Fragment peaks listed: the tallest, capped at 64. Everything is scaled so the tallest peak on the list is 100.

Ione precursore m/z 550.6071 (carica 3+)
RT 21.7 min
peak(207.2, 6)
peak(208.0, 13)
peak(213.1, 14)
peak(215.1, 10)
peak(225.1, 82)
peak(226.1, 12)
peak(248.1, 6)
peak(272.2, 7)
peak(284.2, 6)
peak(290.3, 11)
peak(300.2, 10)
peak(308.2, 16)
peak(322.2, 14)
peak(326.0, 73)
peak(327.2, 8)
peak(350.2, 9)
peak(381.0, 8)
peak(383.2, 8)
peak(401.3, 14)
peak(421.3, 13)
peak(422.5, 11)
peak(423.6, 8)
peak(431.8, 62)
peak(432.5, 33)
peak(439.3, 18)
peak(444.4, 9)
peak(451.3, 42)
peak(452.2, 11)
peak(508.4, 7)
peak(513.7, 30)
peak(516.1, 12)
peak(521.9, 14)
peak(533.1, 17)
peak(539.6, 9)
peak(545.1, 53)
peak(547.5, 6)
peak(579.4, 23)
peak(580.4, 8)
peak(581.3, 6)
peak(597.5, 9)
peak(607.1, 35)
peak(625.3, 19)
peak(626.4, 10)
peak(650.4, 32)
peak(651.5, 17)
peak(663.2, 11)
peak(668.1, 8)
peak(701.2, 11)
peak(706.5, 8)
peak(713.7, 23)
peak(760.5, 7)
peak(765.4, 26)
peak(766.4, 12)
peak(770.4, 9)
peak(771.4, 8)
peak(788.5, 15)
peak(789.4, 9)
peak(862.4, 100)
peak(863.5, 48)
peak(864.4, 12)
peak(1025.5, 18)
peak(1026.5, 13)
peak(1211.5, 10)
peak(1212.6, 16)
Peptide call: SHTIWYPDAKFER
P(correct): 99%
PTMs: none
Formula: C77H108N20O21
Monoisotopic mass: 1648.7998 Da
Error: -0.2 ppm
Matched intensity: 65%
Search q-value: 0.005
Termini: one end was not made by the enzyme
Fragment assignments: 862.4 -> y7; 225.1 -> b2; 326.0 -> y5^2 or b3; 431.8 -> y7^2; 863.5 -> y7 iso1; 451.3 -> y3; 650.4 -> y5; 513.7 -> y8^2; 765.4 -> y6; 579.4 -> y4; 713.7 -> y11^2; 625.3 -> b5; 439.3 -> b4; 1025.5 -> y8; 651.5 -> y5 iso1; 308.2 -> b3-H2O; 788.5 -> b6; 521.9 -> y12^3; 421.3 -> b4-H2O; 1026.5 -> y8 iso1; 766.4 -> y6 iso1; 663.2 -> y10^2; 290.3 -> y4^2; 452.2 -> y3 iso1; 1211.5 -> y9; 626.4 -> b5 iso1; 789.4 -> b6 iso1; 580.4 -> y4 iso1; 383.2 -> y6^2; 207.2 -> b2-H2O

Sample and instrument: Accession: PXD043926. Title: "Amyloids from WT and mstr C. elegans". In terms of species, the sample is from Caenorhabditis elegans. Protease: trypsin. Spectra were acquired by HCD fragmentation; the instrument was Orbitrap Fusion Lumos. Low-resolution MS/MS; allow 0.5 m/z on fragment masses.